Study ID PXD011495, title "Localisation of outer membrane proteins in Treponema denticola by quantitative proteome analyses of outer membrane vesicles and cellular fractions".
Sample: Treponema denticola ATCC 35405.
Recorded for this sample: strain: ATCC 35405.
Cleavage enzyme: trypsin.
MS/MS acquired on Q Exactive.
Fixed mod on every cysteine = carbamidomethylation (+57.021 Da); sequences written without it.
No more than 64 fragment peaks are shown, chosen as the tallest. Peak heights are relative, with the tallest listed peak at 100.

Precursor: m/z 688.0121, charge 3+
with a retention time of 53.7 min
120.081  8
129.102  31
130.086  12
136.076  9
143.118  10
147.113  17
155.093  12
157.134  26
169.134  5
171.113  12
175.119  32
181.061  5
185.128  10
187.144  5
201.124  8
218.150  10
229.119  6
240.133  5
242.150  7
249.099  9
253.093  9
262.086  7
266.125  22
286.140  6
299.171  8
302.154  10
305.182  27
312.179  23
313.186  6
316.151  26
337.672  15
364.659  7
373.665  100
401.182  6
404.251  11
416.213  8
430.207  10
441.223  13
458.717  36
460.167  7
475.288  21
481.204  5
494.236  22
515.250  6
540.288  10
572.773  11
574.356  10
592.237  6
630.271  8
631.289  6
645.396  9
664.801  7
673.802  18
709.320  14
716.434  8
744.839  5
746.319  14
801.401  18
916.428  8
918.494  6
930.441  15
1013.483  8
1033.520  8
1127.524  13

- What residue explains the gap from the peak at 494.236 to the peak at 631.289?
  A gap of 137.053 fits histidine (H), residue mass 137.059.

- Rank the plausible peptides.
  - HQIDHDLGLDSDAAVAVSAK, probability 0.99

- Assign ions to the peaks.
  373.665 → b6++
458.717 → b8++
129.102 → y1-H2O
305.182 → y3
316.151 → b5++
494.236 → b4
266.125 → b2
475.288 → y5
673.802 → b12++
147.113 → y1
746.319 → b6
709.320 → b13++
171.113 → int LG
130.086 → y1-NH3
572.773 → b10++
404.251 → y4
574.356 → y6
143.118 → int LG-CO
218.150 → y2
430.207 → b7++
645.396 → y7
249.099 → b2-NH3
253.093 → int DH
201.124 → y2-NH3
1033.520 → y11
716.434 → y8
916.428 → b8
242.150 → int QI
364.659 → b6-H2O++
664.801 → b12-H2O++
286.140 → int DLG
229.119 → int ID
313.186 → int AAVA
631.289 → b5
918.494 → y10
744.839 → b14++
481.204 → int IDHD

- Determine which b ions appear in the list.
  b2, b4, b5, b6, b7, b8, b10, b12, b13 and b14.

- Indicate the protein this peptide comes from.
  Elongation factor 4 (lepA, P60794), residues 148 to 167.

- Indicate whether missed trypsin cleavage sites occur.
  No.

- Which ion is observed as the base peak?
  m/z 373.665 is labelled b6++, which refers to the first 6 residues (HQIDHD), charge 2+.